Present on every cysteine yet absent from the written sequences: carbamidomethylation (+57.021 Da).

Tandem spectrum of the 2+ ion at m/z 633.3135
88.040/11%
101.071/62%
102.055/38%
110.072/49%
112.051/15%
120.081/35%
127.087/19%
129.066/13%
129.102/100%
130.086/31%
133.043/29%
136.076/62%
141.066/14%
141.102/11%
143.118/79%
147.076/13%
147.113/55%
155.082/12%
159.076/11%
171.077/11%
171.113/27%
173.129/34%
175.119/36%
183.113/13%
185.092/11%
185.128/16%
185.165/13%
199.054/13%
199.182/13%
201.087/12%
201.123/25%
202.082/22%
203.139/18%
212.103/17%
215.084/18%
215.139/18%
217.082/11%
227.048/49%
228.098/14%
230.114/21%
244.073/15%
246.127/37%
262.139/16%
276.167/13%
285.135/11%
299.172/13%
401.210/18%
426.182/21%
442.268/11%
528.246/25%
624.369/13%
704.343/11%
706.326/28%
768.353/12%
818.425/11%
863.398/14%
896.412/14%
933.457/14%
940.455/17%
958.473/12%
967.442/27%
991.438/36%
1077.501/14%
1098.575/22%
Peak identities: y1 +R = 175.119, y2 +T = 276.167, y6 = 768.353, y7 +Q = 896.412, y8 +A = 967.442, b2 +GI = 171.113, b3 +Q = 299.172, y9-H2O = 1077.501, a2 = 143.118, imm D = 88.040, imm Q = 101.071, imm E = 102.055, imm F = 120.081
First choice: GIQAQTDFETR
Confidence: 60%
Close rivals: none

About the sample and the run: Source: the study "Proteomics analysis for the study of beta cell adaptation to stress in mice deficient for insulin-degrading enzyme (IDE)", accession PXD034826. The analysed material came from Mus musculus. Sample details: strain: NOD; material: pancreatic islets. Peptides were produced with trypsin as the protease. The mass spectrometer used for acquisition was timsTOF. These are deconvoluted peaks, so an ion of higher charge, the precursor included, can appear at its 1+ m/z.